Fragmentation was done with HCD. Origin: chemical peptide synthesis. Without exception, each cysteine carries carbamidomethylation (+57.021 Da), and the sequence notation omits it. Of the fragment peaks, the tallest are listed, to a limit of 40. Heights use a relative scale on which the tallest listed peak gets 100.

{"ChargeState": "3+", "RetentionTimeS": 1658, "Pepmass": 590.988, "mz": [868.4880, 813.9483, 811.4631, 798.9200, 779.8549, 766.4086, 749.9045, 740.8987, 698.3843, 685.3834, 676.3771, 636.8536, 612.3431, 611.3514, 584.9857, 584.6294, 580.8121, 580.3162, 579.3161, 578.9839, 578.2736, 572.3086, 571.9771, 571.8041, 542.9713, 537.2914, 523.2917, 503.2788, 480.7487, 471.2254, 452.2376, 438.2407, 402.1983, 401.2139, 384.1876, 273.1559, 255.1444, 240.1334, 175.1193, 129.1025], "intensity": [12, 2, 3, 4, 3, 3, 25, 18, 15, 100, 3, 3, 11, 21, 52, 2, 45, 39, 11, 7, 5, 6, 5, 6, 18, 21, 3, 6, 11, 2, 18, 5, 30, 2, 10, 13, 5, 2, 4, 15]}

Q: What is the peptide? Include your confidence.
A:
* GSKEPLPGHGLSPLPER, probability 0.99

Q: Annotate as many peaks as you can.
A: 685.3834 = y13^2, 584.9857 = precursor-H2O^3, 580.8121 = b12^2, 580.3162 = y11^2, 402.1983 = b4, 749.9045 = y14^2, 537.2914 = b11^2, 611.3514 = y5, 542.9713 = y15^3, 740.8987 = y14-H2O^2, 452.2376 = b9^2, 698.3843 = y6, 273.1559 = b3, 868.4880 = y8, 480.7487 = b10^2, 384.1876 = b4-H2O, 572.3086 = y16^3 isotope, 503.2788 = y9^2, 571.8041 = b12-H2O^2, 255.1444 = b3-H2O, 571.9771 = y16^3, 798.9200 = b16^2, 175.1193 = y1, 676.3771 = y13-H2O^2, 811.4631 = y7, 636.8536 = y12^2, 766.4086 = b8, 401.2139 = y3, 813.9483 = y15^2